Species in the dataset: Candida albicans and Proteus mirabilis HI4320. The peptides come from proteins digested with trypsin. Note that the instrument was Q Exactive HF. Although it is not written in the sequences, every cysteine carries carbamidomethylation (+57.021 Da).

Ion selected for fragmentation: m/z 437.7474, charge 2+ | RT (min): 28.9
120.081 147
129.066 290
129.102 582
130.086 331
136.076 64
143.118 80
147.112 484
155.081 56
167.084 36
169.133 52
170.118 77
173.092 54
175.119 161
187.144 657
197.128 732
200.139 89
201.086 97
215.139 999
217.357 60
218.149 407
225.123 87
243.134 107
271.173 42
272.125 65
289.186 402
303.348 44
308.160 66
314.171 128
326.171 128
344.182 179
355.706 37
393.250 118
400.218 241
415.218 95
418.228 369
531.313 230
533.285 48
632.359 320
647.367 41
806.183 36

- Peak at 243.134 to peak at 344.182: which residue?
  The step is 101.048; threonine (T) has residue mass 101.048 and matches it.

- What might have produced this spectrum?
  EITLEAAK
Certainty: 99%
Other contenders: none

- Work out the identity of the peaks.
    147.112 y1
  218.149 y2
  289.186 y3
  418.228 y4
  531.313 y5
  632.359 y6
  243.134 b2
  344.182 b3
  129.102 y1-18
  130.086 y1-17
  200.139 y2-18
  400.218 y4-18
  225.123 b2-18
  326.171 b3-18
  215.139 a2
  173.092 internal EA-28
  201.086 internal EA
  272.125 internal EAA
  314.171 internal LEA
  415.218 internal TLEA

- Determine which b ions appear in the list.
  b2 and b3.